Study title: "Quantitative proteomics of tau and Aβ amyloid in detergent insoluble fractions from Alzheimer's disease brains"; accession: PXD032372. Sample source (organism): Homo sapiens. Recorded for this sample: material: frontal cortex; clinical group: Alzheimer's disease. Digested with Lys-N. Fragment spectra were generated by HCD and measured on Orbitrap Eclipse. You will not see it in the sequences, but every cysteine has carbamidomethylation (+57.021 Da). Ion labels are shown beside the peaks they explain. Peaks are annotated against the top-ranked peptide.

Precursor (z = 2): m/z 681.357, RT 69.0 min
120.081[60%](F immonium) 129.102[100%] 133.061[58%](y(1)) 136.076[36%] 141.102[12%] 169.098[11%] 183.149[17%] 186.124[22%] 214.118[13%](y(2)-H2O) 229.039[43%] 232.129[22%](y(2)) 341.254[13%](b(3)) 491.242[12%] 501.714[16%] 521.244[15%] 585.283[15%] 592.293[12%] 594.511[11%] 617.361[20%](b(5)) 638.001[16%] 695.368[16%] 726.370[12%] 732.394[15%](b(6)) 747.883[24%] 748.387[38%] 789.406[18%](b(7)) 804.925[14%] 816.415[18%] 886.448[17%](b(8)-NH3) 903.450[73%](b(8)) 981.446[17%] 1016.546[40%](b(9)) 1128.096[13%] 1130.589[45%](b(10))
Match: KIVFEDGNINVN
Probability correct: 0.99
Formula: C60H96N16O20; Theoretical neutral mass: 1360.6987 Da; Explained intensity: 44%; Bond coverage: 8 of 11; From protein: Dihydropyrimidinase-related protein 1 (CRMP1, Q14194); Residues: 451-462; Taxon: Homo sapiens; Order not shown by the fragments: K1-V3, F4-E5